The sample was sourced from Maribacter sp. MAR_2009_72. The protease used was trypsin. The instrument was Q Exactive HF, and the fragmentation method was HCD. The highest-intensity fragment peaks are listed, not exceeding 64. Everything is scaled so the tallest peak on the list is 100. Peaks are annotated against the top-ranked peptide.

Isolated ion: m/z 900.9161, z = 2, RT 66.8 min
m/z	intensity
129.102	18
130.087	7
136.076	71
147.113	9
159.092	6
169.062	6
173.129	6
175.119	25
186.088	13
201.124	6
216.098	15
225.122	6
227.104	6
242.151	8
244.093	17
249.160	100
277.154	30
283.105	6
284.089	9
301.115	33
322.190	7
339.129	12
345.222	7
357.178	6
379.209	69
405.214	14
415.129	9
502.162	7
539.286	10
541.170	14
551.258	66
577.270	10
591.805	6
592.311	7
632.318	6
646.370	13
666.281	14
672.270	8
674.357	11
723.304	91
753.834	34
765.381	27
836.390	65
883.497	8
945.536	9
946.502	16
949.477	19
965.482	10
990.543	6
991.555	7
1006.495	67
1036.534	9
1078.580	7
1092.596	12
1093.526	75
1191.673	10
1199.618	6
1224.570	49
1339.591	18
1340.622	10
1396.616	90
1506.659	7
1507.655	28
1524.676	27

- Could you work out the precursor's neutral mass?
  Using (m/z − 1.00728) × 2, the mass is 1799.818 Da.

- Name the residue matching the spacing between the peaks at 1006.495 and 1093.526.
  Observed 87.031, residue mass 87.032, matched to serine (S).

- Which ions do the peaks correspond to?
  175.119 y1+; 322.190 y2+; 379.209 y3+; 551.258 y5+; 666.281 y6+; 723.304 y7+; 836.390 y8+; 949.477 y9+; 1006.495 y10+; 1093.526 y11+; 1224.570 y12+; 1339.591 y13+; 1396.616 y14+; 1524.676 y15+; 277.154 b2+; 405.214 b3+; 1506.659 y15-H2O+; 1507.655 y15-NH3+; 753.834 y15-H2O++; 249.160 a2+; 186.088 int(QG); 242.151 int(IQ); 301.115 int(QGD); 136.076 imm Y

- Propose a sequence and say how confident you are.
  YIQGDMSGLLGDGDGFR
Estimated probability: 99%

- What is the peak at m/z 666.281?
  m/z 666.281 = y6+; the last 6 residues (DGDGFR), charge 1+.